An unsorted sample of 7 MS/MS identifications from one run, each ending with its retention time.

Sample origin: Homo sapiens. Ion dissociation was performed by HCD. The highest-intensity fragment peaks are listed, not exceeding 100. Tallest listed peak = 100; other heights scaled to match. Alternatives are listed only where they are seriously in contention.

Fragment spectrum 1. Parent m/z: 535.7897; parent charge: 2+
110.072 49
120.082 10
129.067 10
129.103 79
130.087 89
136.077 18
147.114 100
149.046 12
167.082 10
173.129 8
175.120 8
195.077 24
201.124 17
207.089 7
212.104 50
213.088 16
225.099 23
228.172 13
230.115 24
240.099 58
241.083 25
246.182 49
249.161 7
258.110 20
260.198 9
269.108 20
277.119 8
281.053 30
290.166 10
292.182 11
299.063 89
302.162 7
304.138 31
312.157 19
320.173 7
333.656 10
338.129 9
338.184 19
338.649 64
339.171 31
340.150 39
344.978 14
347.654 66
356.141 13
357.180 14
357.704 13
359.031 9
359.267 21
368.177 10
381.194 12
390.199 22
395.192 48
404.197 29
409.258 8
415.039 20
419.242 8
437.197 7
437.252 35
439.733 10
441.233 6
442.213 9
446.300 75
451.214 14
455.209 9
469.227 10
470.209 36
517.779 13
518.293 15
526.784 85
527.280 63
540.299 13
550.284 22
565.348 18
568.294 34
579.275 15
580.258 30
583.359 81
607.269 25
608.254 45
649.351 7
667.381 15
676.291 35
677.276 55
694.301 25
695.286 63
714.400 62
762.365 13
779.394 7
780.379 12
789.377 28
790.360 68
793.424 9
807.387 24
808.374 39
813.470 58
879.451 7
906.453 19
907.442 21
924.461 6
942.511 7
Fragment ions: 147.114 y1 +K; 246.182 y2 +V; 359.267 y3 +L; 446.300 y4 +S; 583.359 y5 +H; 292.182 y5++; 714.400 y6 +M; 357.704 y6++; 813.470 y7 +V; 942.511 y8 +E; 258.110 b2 +QE; 357.180 b3 +V; 924.461 b8; 129.103 y1-H2O; 130.087 y1-NH3; 228.172 y2-H2O; 565.348 y5-H2O; 240.099 b2-H2O; 241.083 b2-NH3; 339.171 b3-H2O; 340.150 b3-NH3; 470.209 b4-H2O; 607.269 b5-H2O; 608.254 b5-NH3; 304.138 b5-H2O++; 694.301 b6-H2O; 695.286 b6-NH3; 347.654 b6-H2O++; 807.387 b7-H2O; 808.374 b7-NH3; 404.197 b7-H2O++; 906.453 b8-H2O; 907.442 b8-NH3; 230.115 a2; 526.784 parent-H2O++; 527.280 parent-NH3++; 173.129 int(SL-CO); 201.124 int(SL); 207.089 int(HS-H2O); 225.099 int(HS); 269.108 int(MH); 320.173 int(HSL-H2O); 338.129 int(MHS-H2O); 338.184 int(HSL); 356.141 int(MHS); 368.177 int(VMH); 437.252 int(HSLV); 455.209 int(VMHS); 469.227 int(MHSL); 110.072 imm H
Matches:
  QEVMHSLVK, secure
RT (min): 42.9

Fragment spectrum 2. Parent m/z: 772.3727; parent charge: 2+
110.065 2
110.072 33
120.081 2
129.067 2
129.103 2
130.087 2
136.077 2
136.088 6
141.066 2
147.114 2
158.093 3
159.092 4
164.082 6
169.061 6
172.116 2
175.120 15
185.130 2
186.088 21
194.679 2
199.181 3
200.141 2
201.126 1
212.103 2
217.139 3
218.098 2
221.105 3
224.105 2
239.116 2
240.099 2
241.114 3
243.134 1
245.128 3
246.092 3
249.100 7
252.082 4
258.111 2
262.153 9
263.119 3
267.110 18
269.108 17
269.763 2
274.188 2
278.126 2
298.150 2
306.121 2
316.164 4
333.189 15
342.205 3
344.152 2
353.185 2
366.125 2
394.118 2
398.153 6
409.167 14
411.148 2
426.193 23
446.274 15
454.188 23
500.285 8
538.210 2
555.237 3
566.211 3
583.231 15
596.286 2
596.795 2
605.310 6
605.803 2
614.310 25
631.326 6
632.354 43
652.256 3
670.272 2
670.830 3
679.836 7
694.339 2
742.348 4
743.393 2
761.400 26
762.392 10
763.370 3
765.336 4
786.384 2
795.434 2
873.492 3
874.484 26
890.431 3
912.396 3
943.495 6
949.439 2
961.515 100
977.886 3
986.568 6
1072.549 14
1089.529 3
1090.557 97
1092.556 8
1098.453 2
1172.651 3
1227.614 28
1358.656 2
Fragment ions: 175.120 y1 +R; 262.153 y2 +S; 333.189 y3 +A; 446.274 y4 +L; 632.354 y5 +W; 761.400 y6 +E; 874.484 y7 +L; 961.515 y8 +S; 1090.557 y9 +E; 1227.614 y10 +H; 614.310 y10++; 1358.656 y11 +M; 679.836 y11++; 186.088 b2 +AN; 454.188 b4 +MH; 583.231 b5 +E; 670.272 b6 +S; 912.396 b8 +LE; 245.128 y2-NH3; 316.164 y3-NH3; 743.393 y6-H2O; 943.495 y8-H2O; 1072.549 y9-H2O; 605.310 y10-H2O++; 605.803 y10-NH3++; 670.830 y11-H2O++; 169.061 b2-NH3; 566.211 b5-NH3; 652.256 b6-H2O; 765.336 b7-H2O; 158.093 a2; 426.193 a4; 555.237 a5; 763.370 parent-H2O++; 185.130 int(LA); 201.126 int(SL); 218.098 int(NM-CO); 239.116 int(HE-CO); 241.114 int(MH-CO); 243.134 int(LE); 246.092 int(NM); 249.100 int(HE-H2O); 267.110 int(HE); 269.108 int(MH); 398.153 int(MHE); 110.072 imm H; 159.092 imm W
Matches:
  ANMHESLEWLASR, secure
RT (min): 51.5

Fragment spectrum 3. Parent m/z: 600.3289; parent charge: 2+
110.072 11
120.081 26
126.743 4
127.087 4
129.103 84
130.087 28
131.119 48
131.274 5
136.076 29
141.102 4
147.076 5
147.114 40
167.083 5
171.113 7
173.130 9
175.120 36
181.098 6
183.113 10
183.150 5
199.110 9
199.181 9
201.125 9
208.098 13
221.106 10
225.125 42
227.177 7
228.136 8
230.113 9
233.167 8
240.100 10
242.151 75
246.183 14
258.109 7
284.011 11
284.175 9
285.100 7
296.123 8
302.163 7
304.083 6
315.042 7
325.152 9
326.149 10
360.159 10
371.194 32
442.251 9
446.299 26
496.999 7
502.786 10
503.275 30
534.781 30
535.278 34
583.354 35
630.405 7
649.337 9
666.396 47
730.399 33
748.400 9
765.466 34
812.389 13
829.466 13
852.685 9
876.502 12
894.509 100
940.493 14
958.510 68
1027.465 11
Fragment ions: 147.114 y1 +K; 246.183 y2 +V; 446.299 y4 +SL; 583.354 y5 +H; 730.399 y6 +M[Oxidation]; 829.466 y7 +V; 958.510 y8 +E; 242.151 b2 +IQ; 371.194 b3 +E; 129.103 y1-H2O; 130.087 y1-NH3; 666.396 y6-CH4SO; 765.466 y7-CH4SO; 894.509 y8-CH4SO; 940.493 y8-H2O; 534.781 y9-H2O++; 535.278 y9-NH3++; 225.125 b2-NH3; 110.072 imm H
Matches:
  IQEVM[Oxidation]HSLVK, secure
RT (min): 32.4

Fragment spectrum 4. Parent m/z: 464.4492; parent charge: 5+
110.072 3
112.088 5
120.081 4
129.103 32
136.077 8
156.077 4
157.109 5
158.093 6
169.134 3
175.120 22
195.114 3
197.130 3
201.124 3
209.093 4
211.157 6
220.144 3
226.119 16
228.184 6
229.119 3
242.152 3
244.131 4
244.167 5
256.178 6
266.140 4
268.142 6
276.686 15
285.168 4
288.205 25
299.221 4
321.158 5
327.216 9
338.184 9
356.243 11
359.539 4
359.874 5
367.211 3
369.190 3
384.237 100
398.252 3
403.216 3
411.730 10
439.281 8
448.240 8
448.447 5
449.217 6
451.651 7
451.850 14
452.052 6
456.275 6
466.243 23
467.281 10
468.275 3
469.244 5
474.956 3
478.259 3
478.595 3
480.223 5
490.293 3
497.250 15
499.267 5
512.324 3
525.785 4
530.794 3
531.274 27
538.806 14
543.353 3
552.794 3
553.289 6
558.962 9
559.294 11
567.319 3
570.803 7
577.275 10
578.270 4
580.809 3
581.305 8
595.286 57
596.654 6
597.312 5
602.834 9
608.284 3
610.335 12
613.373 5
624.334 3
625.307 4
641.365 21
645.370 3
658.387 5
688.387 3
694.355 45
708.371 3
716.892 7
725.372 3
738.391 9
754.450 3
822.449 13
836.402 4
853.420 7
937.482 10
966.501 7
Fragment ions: 175.120 y1 +R; 338.184 y2 +Y; 466.243 y3 +Q; 595.286 y4 +E; 694.355 y5 +V; 822.449 y6 +K; 411.730 y6++; 937.482 y7 +D; 469.244 y7++; 525.785 y8++ +L; 558.962 y13+++; 596.654 y14+++ +L; 256.178 b2 +RV; 327.216 b3 +A; 384.237 b4 +G; 531.274 b5 +M[Oxidation]; 266.140 b5++; 570.803 b10++; 157.109 y1-H2O; 158.093 y1-NH3; 321.158 y2-NH3; 449.217 y3-NH3; 577.275 y4-H2O; 403.216 y6-NH3++; 580.809 y9-H2O++; 581.305 y9-NH3++; 120.081 b2-NH3++; 367.211 b4-NH3; 228.184 a2; 299.221 a3; 356.243 a4; 451.651 parent-CH4SO^5; 201.124 int(LD-CO); 229.119 int(LD); 242.152 int(LQ); 244.131 int(DK); 285.168 int(QR); 369.190 int(RPD); 398.252 int(LQR); 497.250 int(QRPD); 112.088 imm R-NH3; 136.077 imm Y; 451.850 parent-CH4SO^5 M+1; 452.052 parent-CH4SO^5 M+2; 559.294 y13+++ M+1
Matches:
  RVAGM[Oxidation]LQRPDQLDKVEQYR, secure
RT (min): 34.8

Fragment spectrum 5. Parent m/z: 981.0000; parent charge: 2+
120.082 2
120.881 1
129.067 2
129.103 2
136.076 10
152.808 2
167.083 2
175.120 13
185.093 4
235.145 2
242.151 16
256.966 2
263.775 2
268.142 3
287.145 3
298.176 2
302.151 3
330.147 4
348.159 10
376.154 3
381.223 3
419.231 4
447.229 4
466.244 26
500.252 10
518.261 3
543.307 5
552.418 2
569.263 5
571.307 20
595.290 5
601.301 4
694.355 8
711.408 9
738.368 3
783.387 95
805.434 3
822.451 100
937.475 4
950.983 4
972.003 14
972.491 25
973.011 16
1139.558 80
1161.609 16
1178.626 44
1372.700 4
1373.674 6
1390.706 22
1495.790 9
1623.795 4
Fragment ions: 175.120 y1 +R; 466.244 y3 +QY; 595.290 y4 +E; 694.355 y5 +V; 822.451 y6 +K; 937.475 y7 +D; 1178.626 y9 +QL; 1390.706 y11 +PD; 287.145 b2 +[Acetyl]-ML; 571.307 b4 +QR; 783.387 b6 +PD; 1139.558 b9 +QLD; 805.434 y6-NH3; 1372.700 y11-H2O; 1373.674 y11-NH3; 543.307 a4; 972.003 parent-H2O++; 972.491 parent-NH3++; 242.151 int(LQ); 569.263 int(PDQLD); 136.076 imm Y
Matches:
  [Acetyl]-MLQRPDQLDKVEQYR, secure
RT (min): 42.6

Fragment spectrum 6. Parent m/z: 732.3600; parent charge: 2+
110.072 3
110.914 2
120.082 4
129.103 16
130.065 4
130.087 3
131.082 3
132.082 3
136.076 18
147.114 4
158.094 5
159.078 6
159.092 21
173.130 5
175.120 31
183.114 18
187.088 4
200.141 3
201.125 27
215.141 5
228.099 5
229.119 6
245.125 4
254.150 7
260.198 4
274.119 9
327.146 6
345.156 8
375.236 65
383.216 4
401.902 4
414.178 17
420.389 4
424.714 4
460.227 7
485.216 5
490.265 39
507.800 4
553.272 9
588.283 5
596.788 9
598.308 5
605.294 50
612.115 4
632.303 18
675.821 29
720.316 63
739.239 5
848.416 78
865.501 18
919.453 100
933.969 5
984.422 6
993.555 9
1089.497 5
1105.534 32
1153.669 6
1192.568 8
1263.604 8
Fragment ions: 175.120 y1 +R; 375.236 y3 +IS; 490.265 y4 +D; 605.294 y5 +D; 720.316 y6 +D; 848.416 y7 +K; 424.714 y7++; 919.453 y8 +A; 460.227 y8++; 1105.534 y9 +W; 553.272 y9++; 1192.568 y10 +S; 596.788 y10++; 1263.604 y11 +A; 632.303 y11++; 675.821 y12++ +S; 201.125 b2 +IS; 1089.497 b10; 158.094 y1-NH3; 245.125 y2-NH3; 183.114 b2-H2O; 254.150 b3-H2O; 598.308 b6-H2O; 173.130 a2; 131.082 int(SA-CO); 159.078 int(SA); 200.141 int(AK); 229.119 int(DI); 274.119 int(SW); 327.146 int(ASW-H2O); 345.156 int(ASW); 159.092 imm W
Matches:
  ISASWAKDDDISR, secure
RT (min): 43.1

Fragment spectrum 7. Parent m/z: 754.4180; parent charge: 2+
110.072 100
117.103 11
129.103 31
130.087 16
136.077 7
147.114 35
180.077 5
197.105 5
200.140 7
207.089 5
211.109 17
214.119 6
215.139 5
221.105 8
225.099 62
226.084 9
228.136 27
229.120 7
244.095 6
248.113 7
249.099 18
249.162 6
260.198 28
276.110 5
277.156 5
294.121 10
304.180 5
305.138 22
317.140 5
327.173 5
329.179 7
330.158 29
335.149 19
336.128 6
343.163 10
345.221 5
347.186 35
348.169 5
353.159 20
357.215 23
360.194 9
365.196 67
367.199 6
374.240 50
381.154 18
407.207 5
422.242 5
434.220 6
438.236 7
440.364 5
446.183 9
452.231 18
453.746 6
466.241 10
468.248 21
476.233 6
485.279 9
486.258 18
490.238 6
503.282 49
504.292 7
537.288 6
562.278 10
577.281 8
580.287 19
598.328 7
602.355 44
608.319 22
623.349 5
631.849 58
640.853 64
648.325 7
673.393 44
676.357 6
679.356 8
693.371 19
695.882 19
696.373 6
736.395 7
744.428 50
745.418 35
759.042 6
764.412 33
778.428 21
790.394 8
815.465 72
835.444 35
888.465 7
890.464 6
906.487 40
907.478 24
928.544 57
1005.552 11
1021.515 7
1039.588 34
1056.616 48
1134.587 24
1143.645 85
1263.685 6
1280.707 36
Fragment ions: 147.114 y1 +K; 260.198 y2 +L; 374.240 y3 +N; 503.282 y4 +E; 602.355 y5 +V; 673.393 y6 +A; 744.428 y7 +A; 815.465 y8 +A; 928.544 y9 +L; 1056.616 y10 +Q; 1143.645 y11 +S; 1280.707 y12 +H; 640.853 y12++; 228.136 b2 +VQ; 365.196 b3 +H; 452.231 b4 +S; 580.287 b5 +Q; 693.371 b6 +L; 764.412 b7 +A; 835.444 b8 +A; 906.487 b9 +A; 453.746 b9++; 1005.552 b10 +V; 1134.587 b11 +E; 129.103 y1-H2O; 130.087 y1-NH3; 357.215 y3-NH3; 485.279 y4-H2O; 486.258 y4-NH3; 1039.588 y10-NH3; 1263.685 y12-NH3; 631.849 y12-H2O++; 695.882 y13-H2O++; 696.373 y13-NH3++; 211.109 b2-NH3; 347.186 b3-H2O; 348.169 b3-NH3; 434.220 b4-H2O; 562.278 b5-H2O; 888.465 b9-H2O; 200.140 a2; 745.418 parent-H2O++; 197.105 int(HS-CO); 207.089 int(HS-H2O); 214.119 int(AAA); 225.099 int(HS); 226.084 int(EN-H2O); 229.120 int(VE); 244.095 int(EN); 335.149 int(QHS-H2O); 343.163 int(VEN); 353.159 int(QHS); 466.241 int(HSQL); 110.072 imm H
Matches:
  VQHSQLAAAVENLK, secure
RT (min): 44.2